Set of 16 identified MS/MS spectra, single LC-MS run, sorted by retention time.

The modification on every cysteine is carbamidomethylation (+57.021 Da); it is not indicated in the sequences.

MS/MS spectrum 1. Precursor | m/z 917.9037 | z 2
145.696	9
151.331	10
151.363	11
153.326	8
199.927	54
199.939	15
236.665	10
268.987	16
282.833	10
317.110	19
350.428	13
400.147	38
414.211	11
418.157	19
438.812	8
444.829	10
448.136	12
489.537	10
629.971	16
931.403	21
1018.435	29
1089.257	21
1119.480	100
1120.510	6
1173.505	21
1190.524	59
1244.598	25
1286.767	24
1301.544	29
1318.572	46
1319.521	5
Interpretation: SNDTVQATSSCSQQGHK
Conf.: fairly high
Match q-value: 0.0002; Order taken from the database: S1-D3, S10-K17
Assignments:
317.110,b3+
400.147,b4-H2O+
418.157,b4+
931.403,y8+
1018.435,y9+
1119.480,y10+
1173.505,y11-NH3+
1190.524,y11+
1301.544,y12-NH3+
1318.572,y12+

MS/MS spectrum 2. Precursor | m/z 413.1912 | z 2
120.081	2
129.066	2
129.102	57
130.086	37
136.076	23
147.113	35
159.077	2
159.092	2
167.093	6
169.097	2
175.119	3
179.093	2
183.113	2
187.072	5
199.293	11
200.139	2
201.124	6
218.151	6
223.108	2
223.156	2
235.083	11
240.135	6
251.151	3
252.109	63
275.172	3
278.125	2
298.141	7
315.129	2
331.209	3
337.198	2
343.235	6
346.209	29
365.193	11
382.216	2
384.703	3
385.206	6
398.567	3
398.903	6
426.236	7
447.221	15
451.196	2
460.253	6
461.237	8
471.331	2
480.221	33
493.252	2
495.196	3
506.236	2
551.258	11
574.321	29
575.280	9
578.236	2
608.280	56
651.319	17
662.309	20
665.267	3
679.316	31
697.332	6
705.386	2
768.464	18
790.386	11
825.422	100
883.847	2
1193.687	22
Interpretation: YSDEGVR
Conf.: fairly high
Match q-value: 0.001; Order taken from the database: G5-V6
Assignments:
136.076,imm Y
175.119,y1+
223.108,a2+
331.209,y3+
460.253,y4+
575.280,y5+
662.309,y6+
Likely also present: AGEVTPAEKPAEKPVK/4 at m/z 413.48, with b2+ 129.066, y1+ 147.113, y3+ 343.235, y4+ 471.331, y7+ 768.464, y11+ 1193.687

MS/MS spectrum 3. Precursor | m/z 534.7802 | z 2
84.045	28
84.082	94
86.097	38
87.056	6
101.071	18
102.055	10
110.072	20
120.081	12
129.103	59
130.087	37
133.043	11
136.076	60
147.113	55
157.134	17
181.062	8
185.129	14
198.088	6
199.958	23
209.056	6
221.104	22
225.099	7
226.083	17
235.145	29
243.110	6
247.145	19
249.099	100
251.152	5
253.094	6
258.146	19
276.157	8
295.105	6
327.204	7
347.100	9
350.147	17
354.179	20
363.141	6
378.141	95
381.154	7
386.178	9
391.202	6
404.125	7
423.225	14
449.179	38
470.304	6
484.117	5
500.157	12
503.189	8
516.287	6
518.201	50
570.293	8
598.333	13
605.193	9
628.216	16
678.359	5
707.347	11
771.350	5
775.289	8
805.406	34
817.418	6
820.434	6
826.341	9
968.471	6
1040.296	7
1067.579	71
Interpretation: ALLHDQPM(ox)K
Conf.: fairly high
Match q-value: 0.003; Order taken from the database: A1-L2, H4-Q6, P7-M8
Assignments:
84.045,imm Q-NH3
84.082,imm K-NH3
86.097,imm L/I
101.071,imm Q
110.072,imm H
129.103,y1-H2O+
130.087,y1-NH3+
147.113,y1+
157.134,a2+
185.129,b2+
327.204,y3-CH4SO+
354.179,y6-CH4SO++
386.178,y6++
391.202,y3+
570.293,y5-CH4SO+
678.359,b6+
707.347,y6-CH4SO+
771.350,y6+
820.434,y7-CH4SO+

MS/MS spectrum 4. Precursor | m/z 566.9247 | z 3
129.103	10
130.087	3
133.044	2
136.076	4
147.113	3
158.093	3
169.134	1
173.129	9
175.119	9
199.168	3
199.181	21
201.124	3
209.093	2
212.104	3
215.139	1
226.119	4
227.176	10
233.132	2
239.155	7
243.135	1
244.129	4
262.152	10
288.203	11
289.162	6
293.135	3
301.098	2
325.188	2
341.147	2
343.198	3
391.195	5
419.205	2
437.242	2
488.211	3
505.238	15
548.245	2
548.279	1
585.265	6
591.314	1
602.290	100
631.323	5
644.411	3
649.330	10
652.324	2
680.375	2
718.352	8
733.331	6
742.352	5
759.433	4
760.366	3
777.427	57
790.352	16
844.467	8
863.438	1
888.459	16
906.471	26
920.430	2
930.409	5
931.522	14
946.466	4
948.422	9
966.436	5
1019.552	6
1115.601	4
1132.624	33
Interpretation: DKVFTCGTGMPNESR
Conf.: high
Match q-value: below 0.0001; Order taken from the database: D1-K2, F4-T5, G7-T8
Assignments:
133.044,imm C(cam)
158.093,y1-NH3+
175.119,y1+
226.119,b2-H2O+
244.129,b2+
262.152,y2+
293.135,y5-NH3++
325.188,b3-H2O+
341.147,PNE internal
343.198,b3+
391.195,y3+
488.211,y4-NH3+
505.238,y4+
585.265,y5-NH3+
591.314,b5+
602.290,y5+
733.331,y6+
790.352,y7+
930.409,y9-H2O+
948.422,y9+
966.436,b9+
Likely also present: LLEPYRVDK/2 at m/z 566.82, with y1+ 147.113, b2+ 227.176, y5+ 680.375, y6+ 777.427, y7+ 906.471, y8+ 1019.552

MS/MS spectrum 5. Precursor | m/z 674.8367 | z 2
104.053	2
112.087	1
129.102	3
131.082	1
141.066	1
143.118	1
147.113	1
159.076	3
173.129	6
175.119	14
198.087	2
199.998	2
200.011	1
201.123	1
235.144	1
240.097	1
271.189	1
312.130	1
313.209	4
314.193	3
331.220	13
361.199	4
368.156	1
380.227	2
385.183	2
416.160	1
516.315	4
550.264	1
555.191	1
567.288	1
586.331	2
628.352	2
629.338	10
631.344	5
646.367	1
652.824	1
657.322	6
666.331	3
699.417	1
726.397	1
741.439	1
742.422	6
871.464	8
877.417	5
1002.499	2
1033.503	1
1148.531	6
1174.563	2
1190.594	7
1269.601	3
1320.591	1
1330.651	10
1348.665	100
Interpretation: GTGNMEISLDRR
Conf.: high
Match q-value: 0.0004; Order taken from the database: G1-T2, N4-E6, S8-D10
Assignments:
104.053,imm M
112.087,imm R-NH3
131.082,a2+
141.066,b2-H2O+
159.076,b2+
175.119,y1+
198.087,b3-H2O+
312.130,b4-H2O+
313.209,y2-H2O+
314.193,y2-NH3+
331.220,y2+
380.227,y6++
567.288,y9++
628.352,y5-H2O+
629.338,y5-NH3+
646.367,y5+
741.439,y6-H2O+
742.422,y6-NH3+
871.464,y7-NH3+
1002.499,y8-NH3+
1174.563,b11+
1190.594,y10+
1348.665,precursor+

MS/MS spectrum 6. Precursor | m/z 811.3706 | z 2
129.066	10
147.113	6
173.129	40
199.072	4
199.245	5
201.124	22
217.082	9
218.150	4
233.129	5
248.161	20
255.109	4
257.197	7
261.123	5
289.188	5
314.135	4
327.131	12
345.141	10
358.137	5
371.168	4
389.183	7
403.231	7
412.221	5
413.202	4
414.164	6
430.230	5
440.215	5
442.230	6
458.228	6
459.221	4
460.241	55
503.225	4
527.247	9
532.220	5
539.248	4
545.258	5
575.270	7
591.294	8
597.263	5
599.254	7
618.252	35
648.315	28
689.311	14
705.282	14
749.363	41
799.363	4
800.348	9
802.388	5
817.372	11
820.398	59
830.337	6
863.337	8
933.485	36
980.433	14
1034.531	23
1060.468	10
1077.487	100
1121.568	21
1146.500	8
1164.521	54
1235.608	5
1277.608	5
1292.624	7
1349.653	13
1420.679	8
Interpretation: GATDLSPYQNDPDTK
Conf.: high
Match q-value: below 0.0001; Order taken from the database: G1-A2, T3-D4, P12-D13
Assignments:
129.066,b2+
147.113,y1+
199.072,TD-H2O internal
217.082,TD internal
233.129,PY-CO internal
248.161,y2+
261.123,PY internal
314.135,PDT internal
327.131,b4-H2O+
345.141,b4+
358.137,QND internal
389.183,PYQ internal
413.202,DLSP internal
430.230,a5+
440.215,b5-H2O+
442.230,y4-H2O+
458.228,b5+
460.241,y4+
503.225,PYQN internal
527.247,b6-H2O+
539.248,y9++
545.258,b6+
575.270,y5+
618.252,PYQND internal
689.311,y6+
799.363,y7-H2O+
800.348,y7-NH3+
817.372,y7+
980.433,y8+
1060.468,y9-NH3+
1077.487,y9+
1146.500,y10-H2O+
1164.521,y10+
1277.608,y11+
Likely also present: SIAGGNSTLATGGMNAAK/2 at m/z 810.91, with b2+ 201.124, y2+ 218.150, y3+ 289.188, y4+ 403.231, y6+ 591.294, y7+ 648.315, y8+ 749.363, y9+ 820.398, y10+ 933.485, y11+ 1034.531, y12+ 1121.568, y13+ 1235.608, y14+ 1292.624, y15+ 1349.653, y16+ 1420.679

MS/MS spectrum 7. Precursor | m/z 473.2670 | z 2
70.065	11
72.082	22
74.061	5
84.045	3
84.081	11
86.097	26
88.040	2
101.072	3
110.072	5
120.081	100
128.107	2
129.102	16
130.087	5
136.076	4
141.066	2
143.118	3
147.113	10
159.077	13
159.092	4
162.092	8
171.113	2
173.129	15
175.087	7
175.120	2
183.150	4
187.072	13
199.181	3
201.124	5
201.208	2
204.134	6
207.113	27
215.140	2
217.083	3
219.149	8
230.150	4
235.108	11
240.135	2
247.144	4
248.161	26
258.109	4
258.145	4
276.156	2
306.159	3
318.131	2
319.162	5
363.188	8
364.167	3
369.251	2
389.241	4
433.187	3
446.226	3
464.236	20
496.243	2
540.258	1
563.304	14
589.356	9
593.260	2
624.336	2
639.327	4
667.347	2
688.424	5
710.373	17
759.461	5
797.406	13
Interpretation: DAAVSILEK
Conf.: high
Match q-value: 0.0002; Order taken from the database: D1-A2, S5-I6
Assignments:
72.082,imm V
84.045,imm E-H2O
84.081,imm K-NH3
86.097,imm L/I
88.040,a1+
129.102,y1-H2O+
130.087,y1-NH3+
147.113,y1+
159.077,a2+
187.072,b2+
258.109,b3+
258.145,y2-H2O+
276.156,y2+
389.241,y3+
589.356,y5+
688.424,y6+
759.461,y7+
Likely also present: FSFVTDTK/2 at m/z 472.74, with b2+ 235.108, y2+ 248.161, y3+ 363.188, y4+ 464.236, y5+ 563.304, y6+ 710.373, y7+ 797.406

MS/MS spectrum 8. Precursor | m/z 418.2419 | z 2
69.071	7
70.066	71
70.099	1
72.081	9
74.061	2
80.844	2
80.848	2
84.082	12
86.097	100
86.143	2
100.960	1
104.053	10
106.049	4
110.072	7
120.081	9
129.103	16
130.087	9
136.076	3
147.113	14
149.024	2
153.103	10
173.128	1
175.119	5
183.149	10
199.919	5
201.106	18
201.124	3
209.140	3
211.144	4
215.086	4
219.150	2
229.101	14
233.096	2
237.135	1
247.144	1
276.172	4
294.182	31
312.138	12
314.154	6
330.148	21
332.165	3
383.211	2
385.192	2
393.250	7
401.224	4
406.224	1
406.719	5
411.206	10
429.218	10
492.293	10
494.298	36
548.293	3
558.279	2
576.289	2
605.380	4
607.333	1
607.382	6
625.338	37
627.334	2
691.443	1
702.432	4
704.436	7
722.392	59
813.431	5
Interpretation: IPMTVFK
Conf.: high
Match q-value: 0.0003; Order taken from the database: none
Assignments:
70.066,imm P
72.081,imm V
74.061,imm T
84.082,imm K-NH3
86.097,imm L/I
104.053,imm M
120.081,imm F
129.103,y1-H2O+
130.087,y1-NH3+
147.113,y1+
173.128,TV-CO internal
183.149,a2+
201.106,PM-CO internal
201.124,TV internal
211.144,b2+
215.086,MT-H2O internal
219.150,VF-CO internal
229.101,PM internal
233.096,MT internal
247.144,VF internal
276.172,y2-H2O+
294.182,y2+
312.138,PMT-H2O internal
314.154,MTV-H2O internal
330.148,PMT internal
332.165,MTV internal
393.250,y3+
429.218,PMTV internal
494.298,y4+
576.289,PMTVF internal
607.333,y5-H2O+
625.338,y5+
722.392,y6+

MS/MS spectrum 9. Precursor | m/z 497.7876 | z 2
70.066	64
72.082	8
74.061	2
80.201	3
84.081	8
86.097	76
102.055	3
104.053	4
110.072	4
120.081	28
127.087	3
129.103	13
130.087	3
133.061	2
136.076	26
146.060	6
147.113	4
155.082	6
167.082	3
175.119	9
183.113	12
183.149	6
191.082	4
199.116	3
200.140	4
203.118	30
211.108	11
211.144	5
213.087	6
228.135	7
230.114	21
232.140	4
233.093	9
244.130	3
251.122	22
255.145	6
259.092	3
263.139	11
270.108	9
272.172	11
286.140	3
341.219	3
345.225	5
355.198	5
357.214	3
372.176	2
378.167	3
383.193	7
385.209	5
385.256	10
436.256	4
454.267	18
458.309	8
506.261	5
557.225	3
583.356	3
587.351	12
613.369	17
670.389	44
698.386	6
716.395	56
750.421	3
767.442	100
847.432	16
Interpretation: LNPGDIIPR
Conf.: high
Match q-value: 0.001; Order taken from the database: L1-N2, D5-I6
Assignments:
70.066,imm P
86.097,imm L/I
127.087,PG-CO internal
155.082,PG internal
175.119,y1+
183.149,IP-CO internal
200.140,a2+
211.108,b2-NH3+
211.144,IP internal
228.135,b2+
255.145,y2-NH3+
270.108,PGD internal
272.172,y2+
286.140,GDI internal
383.193,PGDI internal
385.256,y3+
613.369,y5+
670.389,y6+
750.421,y7-NH3+
767.442,y7+
Likely also present: FMEEIIGR/2 at m/z 497.76, with y2+ 232.140, y3+ 345.225, y4+ 458.309, y5+ 587.351, y6+ 716.395, y7+ 847.432

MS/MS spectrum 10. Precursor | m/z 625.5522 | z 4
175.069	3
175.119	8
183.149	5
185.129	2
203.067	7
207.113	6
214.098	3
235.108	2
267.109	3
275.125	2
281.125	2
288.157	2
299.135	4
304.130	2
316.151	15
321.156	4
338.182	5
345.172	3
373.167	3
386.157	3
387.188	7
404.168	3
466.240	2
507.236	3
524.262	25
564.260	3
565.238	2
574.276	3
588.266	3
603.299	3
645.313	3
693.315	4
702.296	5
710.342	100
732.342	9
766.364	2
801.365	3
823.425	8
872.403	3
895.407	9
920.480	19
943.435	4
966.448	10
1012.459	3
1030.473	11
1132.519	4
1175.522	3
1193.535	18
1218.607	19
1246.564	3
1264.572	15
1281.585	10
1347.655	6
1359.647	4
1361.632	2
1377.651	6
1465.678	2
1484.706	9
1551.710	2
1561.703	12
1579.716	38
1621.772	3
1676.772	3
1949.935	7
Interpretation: SDIAYSAAVHHEPSNPLWWYR
Conf.: high
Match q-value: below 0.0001; Order taken from the database: S1-D2, S6-V9, P13-S14
Assignments:
175.069,a2+
175.119,y1+
185.129,IA internal
203.067,b2+
207.113,AY-CO internal
235.108,AY internal
267.109,HE internal
275.125,HH internal
281.125,PSN-H2O internal
288.157,a3+
299.135,PSN internal
316.151,b3+
321.156,y2-NH3+
338.182,y2+
345.172,WW-CO internal
373.167,WW internal
386.157,HHE-H2O internal
387.188,b4+
404.168,HHE internal
507.236,y3-NH3+
524.262,y3+
693.315,y4-NH3+
710.342,y4+
823.425,y5+
920.480,y6+
1218.607,y9+
1281.585,b12+
1347.655,y10+
1465.678,b14+
1484.706,y11+
1561.703,b15-H2O+
1579.716,b15+
1621.772,y12+
1676.772,b16+
1949.935,y16+

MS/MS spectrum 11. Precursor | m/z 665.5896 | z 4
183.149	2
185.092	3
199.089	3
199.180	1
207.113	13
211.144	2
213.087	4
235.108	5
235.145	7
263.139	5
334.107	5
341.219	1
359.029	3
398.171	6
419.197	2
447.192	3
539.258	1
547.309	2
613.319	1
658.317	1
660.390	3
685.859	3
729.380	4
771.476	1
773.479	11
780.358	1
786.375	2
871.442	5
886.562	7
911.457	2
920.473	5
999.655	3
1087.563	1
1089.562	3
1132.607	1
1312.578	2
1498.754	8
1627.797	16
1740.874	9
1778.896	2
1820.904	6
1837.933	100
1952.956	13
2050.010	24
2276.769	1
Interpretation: SFYVLPDPLEEQNREIFAAQHR
Conf.: fairly high
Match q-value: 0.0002; Order taken from the database: S1-F2, V4-L5, E11-I16, F17-R22
Assignments:
183.149,LP-CO internal
185.092,PD-CO internal
207.113,a2+
211.144,LP internal
213.087,PD internal
235.108,b2+
235.145,YV-CO internal
263.139,YV internal
398.171,b3+
613.319,y15+++
729.380,y6+
1498.754,y12+
1627.797,y13+
1740.874,y14+
1820.904,y15-NH3+
1837.933,y15+
1952.956,y16+
2050.010,y17+

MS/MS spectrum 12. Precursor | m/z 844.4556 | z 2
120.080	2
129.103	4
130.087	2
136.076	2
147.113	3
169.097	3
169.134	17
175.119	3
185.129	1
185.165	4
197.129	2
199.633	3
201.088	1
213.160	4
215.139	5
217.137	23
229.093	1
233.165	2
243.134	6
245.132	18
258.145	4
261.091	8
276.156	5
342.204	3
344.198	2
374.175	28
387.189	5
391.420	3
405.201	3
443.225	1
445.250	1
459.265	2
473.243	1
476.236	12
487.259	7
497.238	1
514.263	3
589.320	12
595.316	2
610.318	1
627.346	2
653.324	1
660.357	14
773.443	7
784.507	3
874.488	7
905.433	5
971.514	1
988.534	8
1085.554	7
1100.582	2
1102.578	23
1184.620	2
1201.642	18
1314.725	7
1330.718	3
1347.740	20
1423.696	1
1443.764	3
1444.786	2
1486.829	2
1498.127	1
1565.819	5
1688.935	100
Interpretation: LMELVNNTLALAEEK
Conf.: high
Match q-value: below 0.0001; Order taken from the database: L1-M2
Assignments:
129.103,y1-H2O+
130.087,y1-NH3+
147.113,y1+
185.129,LA internal
185.165,LV-CO internal
197.129,TL-H2O internal
201.088,AE internal
213.160,LV internal
215.139,TL internal
217.137,a2+
229.093,NN internal
243.134,EL internal
245.132,b2+
258.145,y2-H2O+
261.091,ME internal
276.156,y2+
342.204,ELV internal
374.175,b3+
387.189,y3-H2O+
405.201,y3+
443.225,NNTL internal
459.265,a4+
473.243,MELV internal
476.236,y4+
487.259,b4+
589.320,y5+
660.357,y6+
773.443,y7+
874.488,y8+
971.514,y9-NH3+
988.534,y9+
1085.554,y10-NH3+
1102.578,y10+
1184.620,y11-NH3+
1201.642,y11+
1314.725,y12+
1443.764,y13+

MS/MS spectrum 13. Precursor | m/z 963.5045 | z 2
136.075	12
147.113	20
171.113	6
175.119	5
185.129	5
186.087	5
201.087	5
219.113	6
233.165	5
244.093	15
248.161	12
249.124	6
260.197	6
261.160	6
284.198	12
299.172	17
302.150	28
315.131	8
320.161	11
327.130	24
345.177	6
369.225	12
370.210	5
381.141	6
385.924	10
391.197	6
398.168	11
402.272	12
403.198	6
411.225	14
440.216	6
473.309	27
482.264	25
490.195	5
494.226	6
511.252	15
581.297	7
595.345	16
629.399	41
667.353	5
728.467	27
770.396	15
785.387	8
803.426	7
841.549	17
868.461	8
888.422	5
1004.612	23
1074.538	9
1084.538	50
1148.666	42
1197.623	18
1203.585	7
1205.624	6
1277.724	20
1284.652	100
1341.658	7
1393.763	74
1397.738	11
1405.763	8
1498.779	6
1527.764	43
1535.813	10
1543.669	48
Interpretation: IANETISLSECILAYTK
Conf.: high
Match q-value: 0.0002; Order taken from the database: I1-A2, S9-E10, C11-I12
Assignments:
136.075,imm Y
147.113,y1+
185.129,b2+
248.161,y2+
299.172,b3+
315.131,ANE internal
411.225,y3+
482.264,y4+
490.195,LSEC internal
511.252,b5-H2O+
595.345,y5+
868.461,y7+
1084.538,y9+
1197.623,y10+
1284.652,y11+
1397.738,y12+
1498.779,y13+

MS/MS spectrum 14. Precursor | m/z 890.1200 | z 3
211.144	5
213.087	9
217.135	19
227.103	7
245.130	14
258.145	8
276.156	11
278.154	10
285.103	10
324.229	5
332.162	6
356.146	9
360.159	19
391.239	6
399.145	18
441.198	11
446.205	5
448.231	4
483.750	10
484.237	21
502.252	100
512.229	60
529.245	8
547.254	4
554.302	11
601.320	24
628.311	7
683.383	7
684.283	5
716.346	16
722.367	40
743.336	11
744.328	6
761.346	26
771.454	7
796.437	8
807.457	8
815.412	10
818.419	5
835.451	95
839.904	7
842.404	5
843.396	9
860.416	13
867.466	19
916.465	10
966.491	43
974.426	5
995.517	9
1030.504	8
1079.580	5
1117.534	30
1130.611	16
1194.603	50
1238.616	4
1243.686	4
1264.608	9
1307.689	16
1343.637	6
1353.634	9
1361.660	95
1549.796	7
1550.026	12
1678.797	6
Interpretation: M(ox)HNIPLIMIDIPFSNTVDVPEEK
Conf.: high
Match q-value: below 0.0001; Order taken from the database: M1-H2, P5-L6, P20-E21, E22-K23
Assignments:
211.144,IP internal
217.135,PF-CO internal
227.103,PE internal
245.130,PF internal
258.145,y2-H2O+
276.156,y2+
285.103,b2+
324.229,IPL internal
332.162,PFS internal
356.146,PEE internal
360.159,MID internal
399.145,b3+
441.198,DVPE internal
446.205,PFSN internal
448.231,b4-CH4SO+
483.750,b8++
484.237,y4-H2O+
502.252,y4+
512.229,b4+
547.254,PFSNT internal
601.320,y5+
683.383,PLIMID internal
716.346,y6+
722.367,b6+
771.454,b7-CH4SO+
807.457,a7+
815.412,y7+
818.419,b7-NH3+
835.451,b7+
916.465,y8+
966.491,b8+
1030.504,y9+
1079.580,b9+
1117.534,y10+
1130.611,b10-CH4SO+
1194.603,b10+
1243.686,b11-CH4SO+
1264.608,y11+
1307.689,b11+
1361.660,y12+
Likely also present: ATSVGDEGGFAPDLDNEQALEYIMK/3 at m/z 890.75, with y2+ 278.154, y3+ 391.239, y4+ 554.302, y7+ 867.466, y10+ 1238.616, y11+ 1353.634, y14+ 1678.797

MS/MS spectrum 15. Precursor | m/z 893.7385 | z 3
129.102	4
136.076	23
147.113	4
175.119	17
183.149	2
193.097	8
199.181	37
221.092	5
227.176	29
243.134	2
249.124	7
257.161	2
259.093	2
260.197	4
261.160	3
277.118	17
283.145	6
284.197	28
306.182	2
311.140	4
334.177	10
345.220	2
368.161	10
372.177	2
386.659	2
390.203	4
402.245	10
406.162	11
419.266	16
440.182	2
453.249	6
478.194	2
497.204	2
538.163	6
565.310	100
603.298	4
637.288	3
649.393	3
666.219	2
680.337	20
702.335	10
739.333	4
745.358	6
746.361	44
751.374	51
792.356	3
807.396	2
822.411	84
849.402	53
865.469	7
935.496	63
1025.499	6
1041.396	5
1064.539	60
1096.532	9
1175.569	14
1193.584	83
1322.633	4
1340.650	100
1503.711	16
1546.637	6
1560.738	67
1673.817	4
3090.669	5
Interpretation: EFVQCDFDIVGSDAACTDFEILK
Conf.: fairly high
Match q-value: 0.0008; Order taken from the database: E1-F2, V3-D8, I9-A14, T17-D18, F19-I21
Assignments:
129.102,y1-H2O+
147.113,y1+
249.124,a2+
260.197,y2+
277.118,b2+
649.393,y5+
865.469,y7+
1025.499,y8+
1041.396,b8+
1096.532,y9+
Likely also present: ILGYFEELAADYGAVR/2 at m/z 893.96, with y1+ 175.119, b2+ 227.176, b3+ 284.197, y4+ 402.245, y5+ 565.310, y6+ 680.337, y7+ 751.374, y8+ 822.411, y9+ 935.496, y10+ 1064.539, y11+ 1193.584, y12+ 1340.650, y13+ 1503.711, y14+ 1560.738, y15+ 1673.817

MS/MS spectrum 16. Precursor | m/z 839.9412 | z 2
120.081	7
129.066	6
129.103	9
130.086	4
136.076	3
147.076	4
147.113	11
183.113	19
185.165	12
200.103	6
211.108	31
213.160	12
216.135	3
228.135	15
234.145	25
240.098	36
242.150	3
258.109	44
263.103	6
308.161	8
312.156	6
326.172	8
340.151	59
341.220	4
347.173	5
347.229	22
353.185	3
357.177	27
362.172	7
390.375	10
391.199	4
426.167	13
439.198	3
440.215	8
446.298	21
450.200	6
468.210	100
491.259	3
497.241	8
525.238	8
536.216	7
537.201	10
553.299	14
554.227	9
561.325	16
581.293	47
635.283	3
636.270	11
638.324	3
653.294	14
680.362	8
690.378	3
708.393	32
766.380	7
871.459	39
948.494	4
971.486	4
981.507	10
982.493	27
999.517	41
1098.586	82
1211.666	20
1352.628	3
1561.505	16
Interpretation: (pyro)-QVEQIVQYFDVLSK
Conf.: high
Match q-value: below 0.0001; Order taken from the database: Q1-V2
Assignments:
120.081,imm F
129.103,y1-H2O+
130.086,y1-NH3+
136.076,imm Y
147.113,y1+
183.113,a2+
185.165,IV-CO internal
211.108,b2+
213.160,IV internal
216.135,y2-H2O+
228.135,VQ internal
234.145,y2+
240.098,EQ-H2O internal
242.150,QI internal
258.109,EQ internal
263.103,FD internal
312.156,a3+
340.151,b3+
341.220,QIV internal
347.229,y3+
357.177,VEQ internal
362.172,FDV internal
391.199,VQY internal
426.167,YFD internal
439.198,QYF internal
440.215,a4+
446.298,y4+
450.200,b4-H2O+
468.210,b4+
491.259,y8-H2O++
525.238,YFDV internal
553.299,a5+
554.227,QYFD internal
561.325,y5+
581.293,b5+
680.362,b6+
690.378,y6-H2O+
708.393,y6+
871.459,y7+
971.486,b8+
981.507,y8-H2O+
982.493,y8-NH3+
999.517,y8+
1098.586,y9+
1211.666,y10+

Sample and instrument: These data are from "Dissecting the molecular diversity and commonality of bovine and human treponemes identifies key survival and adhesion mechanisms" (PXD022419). The sample: organism: Treponema phagedenis; material: cell pellet. The proteins underwent trypsin digestion. The measurements were made on Q Exactive.